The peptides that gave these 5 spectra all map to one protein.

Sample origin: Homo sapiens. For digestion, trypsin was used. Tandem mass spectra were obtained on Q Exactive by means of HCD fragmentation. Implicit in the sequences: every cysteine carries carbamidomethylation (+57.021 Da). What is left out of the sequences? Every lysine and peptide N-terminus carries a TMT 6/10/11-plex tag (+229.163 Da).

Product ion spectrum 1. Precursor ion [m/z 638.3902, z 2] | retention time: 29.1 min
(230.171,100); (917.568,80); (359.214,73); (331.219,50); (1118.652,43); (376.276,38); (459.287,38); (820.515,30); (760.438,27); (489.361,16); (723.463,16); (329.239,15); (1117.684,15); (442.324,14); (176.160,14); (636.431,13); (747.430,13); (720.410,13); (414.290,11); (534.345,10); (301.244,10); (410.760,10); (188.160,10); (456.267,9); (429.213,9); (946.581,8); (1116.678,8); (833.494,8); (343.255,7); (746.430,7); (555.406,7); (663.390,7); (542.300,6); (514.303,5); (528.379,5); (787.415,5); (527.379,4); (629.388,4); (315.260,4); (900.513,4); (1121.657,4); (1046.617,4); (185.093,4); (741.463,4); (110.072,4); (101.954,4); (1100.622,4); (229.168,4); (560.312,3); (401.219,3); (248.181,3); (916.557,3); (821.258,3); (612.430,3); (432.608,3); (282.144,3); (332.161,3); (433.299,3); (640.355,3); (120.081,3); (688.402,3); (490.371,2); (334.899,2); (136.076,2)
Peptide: EPPSFIK
Est. probability: 99%
Identified fragments: 230.171 = intact tag; 917.568 = y6; 359.214 = b1; 331.219 = a1; 376.276 = y1; 459.287 = y6++; 820.515 = y5; 489.361 = y2; 723.463 = y4; 636.431 = y3; 410.760 = y5++; 456.267 = b2; 429.213 = int. PPSF; 542.300 = int. PPSFI; 787.415 = b5; 629.388 = precursor-H2O++; 900.513 = b6; 185.093 = int. PS; 282.144 = int. PPS; 332.161 = int. PSF; 640.355 = b4; 120.081 = immonium F
Probable co-eluting peptide: VLLGETGK, 2+, precursor 637.91. Ions: 433.299 = y2; 442.324 = b2; 534.345 = y3; 555.406 = b3; 612.430 = b4; 663.390 = y4; 720.410 = y5; 833.494 = y6; 946.581 = y7

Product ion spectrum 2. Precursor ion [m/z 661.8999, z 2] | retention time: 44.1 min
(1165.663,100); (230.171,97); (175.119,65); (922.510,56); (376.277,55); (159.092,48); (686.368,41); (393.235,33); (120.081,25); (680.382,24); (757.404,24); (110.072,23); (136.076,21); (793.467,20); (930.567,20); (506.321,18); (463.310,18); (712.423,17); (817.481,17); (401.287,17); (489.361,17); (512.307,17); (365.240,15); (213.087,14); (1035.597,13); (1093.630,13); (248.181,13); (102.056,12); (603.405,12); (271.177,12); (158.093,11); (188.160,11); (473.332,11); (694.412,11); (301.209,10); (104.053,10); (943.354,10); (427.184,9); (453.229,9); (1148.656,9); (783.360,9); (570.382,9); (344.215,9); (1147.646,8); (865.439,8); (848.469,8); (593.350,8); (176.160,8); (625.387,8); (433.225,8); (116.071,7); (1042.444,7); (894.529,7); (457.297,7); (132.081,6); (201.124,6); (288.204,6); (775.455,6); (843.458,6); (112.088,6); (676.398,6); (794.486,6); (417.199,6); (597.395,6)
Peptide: YISSLEILR
Est. probability: 99%
Identified fragments: 230.171 = intact tag; 175.119 = y1; 922.510 = b6; 393.235 = b1; 680.382 = b4; 136.076 = immonium Y; 793.467 = b5; 930.567 = y8; 506.321 = b2; 817.481 = y7; 401.287 = y3; 365.240 = a1; 1035.597 = b7; 102.056 = immonium E; 271.177 = y2-NH3; 158.093 = y1-NH3; 593.350 = b3; 288.204 = y2; 775.455 = b5-H2O; 112.088 = immonium R-NH3; 417.199 = int. SSLE
Probable co-eluting peptide: APNISMPDVDLNLK, 3+, precursor 662.38. Ions: 376.277 = y1; 489.361 = y2; 512.307 = b3; 603.405 = y3; 625.387 = b4; 712.423 = b5; 843.458 = b6

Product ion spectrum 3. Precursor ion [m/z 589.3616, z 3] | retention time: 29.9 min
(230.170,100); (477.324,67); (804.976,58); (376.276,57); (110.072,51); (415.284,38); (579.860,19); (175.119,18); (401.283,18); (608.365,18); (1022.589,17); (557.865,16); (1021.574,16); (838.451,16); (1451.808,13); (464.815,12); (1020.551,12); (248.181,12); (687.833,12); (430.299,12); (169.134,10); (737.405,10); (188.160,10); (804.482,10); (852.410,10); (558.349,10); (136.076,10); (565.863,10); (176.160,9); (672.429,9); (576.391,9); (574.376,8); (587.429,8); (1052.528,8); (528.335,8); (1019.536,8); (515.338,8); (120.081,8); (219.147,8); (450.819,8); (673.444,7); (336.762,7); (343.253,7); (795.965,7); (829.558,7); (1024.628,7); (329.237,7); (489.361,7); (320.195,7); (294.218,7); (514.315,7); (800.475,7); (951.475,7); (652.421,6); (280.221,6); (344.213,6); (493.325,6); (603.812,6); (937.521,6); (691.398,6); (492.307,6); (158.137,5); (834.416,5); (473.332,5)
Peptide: KLEVTEMTK
Est. probability: 99%
Identified fragments: 230.170 = intact tag; 477.324 = y2; 376.276 = y1; 415.284 = b3++; 579.860 = b6++; 608.365 = y3; 838.451 = y5; 464.815 = b4++; 737.405 = y4; 587.429 = b1; 515.338 = b5++; 829.558 = b3; 294.218 = b1++; 937.521 = y6

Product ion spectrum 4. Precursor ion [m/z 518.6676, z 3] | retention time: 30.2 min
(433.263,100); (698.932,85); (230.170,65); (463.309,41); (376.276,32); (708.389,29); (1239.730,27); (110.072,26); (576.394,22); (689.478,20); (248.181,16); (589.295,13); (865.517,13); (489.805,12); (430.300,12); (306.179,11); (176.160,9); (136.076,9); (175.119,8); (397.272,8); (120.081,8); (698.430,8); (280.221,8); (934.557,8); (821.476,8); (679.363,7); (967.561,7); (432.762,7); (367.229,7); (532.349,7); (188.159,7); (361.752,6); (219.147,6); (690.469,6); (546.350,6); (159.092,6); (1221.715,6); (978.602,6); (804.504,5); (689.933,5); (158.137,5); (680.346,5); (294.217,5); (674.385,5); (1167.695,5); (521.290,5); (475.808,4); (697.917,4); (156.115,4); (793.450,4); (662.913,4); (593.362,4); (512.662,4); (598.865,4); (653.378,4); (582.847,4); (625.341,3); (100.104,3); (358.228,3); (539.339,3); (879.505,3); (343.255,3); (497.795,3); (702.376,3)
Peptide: KYDIISK
Est. probability: 99%
Identified fragments: 433.263 = b3++; 230.170 = intact tag; 463.309 = y2; 376.276 = y1; 576.394 = y3; 689.478 = y4; 865.517 = b3; 489.805 = b4++; 136.076 = immonium Y; 967.561 = y6; 546.350 = b5++; 978.602 = b4; 804.504 = y5; 294.217 = b1++; 512.662 = precursor-H2O+++

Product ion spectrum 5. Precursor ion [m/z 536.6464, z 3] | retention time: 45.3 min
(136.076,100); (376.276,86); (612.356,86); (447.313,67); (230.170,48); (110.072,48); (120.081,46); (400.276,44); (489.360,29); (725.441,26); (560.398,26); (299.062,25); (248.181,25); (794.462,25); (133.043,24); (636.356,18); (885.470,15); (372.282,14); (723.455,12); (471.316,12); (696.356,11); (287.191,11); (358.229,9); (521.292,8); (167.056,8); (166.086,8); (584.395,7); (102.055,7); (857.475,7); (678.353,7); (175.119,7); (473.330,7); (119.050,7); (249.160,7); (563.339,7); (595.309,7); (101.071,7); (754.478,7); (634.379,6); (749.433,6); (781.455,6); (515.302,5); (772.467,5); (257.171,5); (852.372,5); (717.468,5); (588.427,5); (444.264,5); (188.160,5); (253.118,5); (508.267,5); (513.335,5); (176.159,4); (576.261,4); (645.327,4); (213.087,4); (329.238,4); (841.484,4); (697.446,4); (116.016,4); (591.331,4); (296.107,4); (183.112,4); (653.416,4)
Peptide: GLPDLCYLAK
Est. probability: 99%
Identified fragments: 136.076 = immonium Y; 376.276 = y1; 612.356 = b4; 447.313 = y2; 230.170 = intact tag; 400.276 = b2; 725.441 = b5; 560.398 = y3; 133.043 = immonium C(cam); 885.470 = b6; 372.282 = a2; 723.455 = y4; 287.191 = b1; 857.475 = a6; 213.087 = int. PD; 697.446 = a5
Probable co-eluting peptide: CEGFELHFWR, 3+, precursor 537.27. Ions: 175.119 = y1; 508.267 = y3; 576.261 = b3; 645.327 = y4; 852.372 = b5

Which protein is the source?
Titin (TTN, Q8WZ42).